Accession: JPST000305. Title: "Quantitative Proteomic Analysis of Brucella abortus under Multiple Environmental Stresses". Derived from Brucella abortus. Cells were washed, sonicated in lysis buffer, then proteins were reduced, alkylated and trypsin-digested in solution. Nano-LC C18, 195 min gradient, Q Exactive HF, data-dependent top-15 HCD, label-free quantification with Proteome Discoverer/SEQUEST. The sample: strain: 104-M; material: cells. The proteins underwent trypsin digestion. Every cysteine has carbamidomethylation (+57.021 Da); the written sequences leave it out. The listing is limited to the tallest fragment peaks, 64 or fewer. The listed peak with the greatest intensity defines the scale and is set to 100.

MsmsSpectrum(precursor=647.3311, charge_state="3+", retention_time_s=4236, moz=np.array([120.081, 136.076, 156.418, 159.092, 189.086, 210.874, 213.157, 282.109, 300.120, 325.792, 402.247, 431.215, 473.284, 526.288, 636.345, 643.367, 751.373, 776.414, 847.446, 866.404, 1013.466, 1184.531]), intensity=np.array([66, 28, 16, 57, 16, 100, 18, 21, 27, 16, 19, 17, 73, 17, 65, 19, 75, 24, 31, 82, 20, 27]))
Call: DTTILVLGNFDDYAVQR [almost certain, 99%]
Modified residues: none
Calculated mass: 1938.9687 Da
Intensity explained: 66%
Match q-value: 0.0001
Organism: Brucella abortus
Order not fixed by the main ion series: D1-I4, L5-V6, G8-N9, V15-R17
Peak assignments:
- y3, 402.25
- y4, 473.28
- y5, 636.35
- y6, 751.37
- y7, 866.40
- y8, 1013.47
- y10, 1184.53
- b4, 431.22
- b6, 643.37
- b3-H2O, 300.12
- b5-H2O, 526.29
- a2, 189.09
- immonium F, 120.08
- immonium Y, 136.08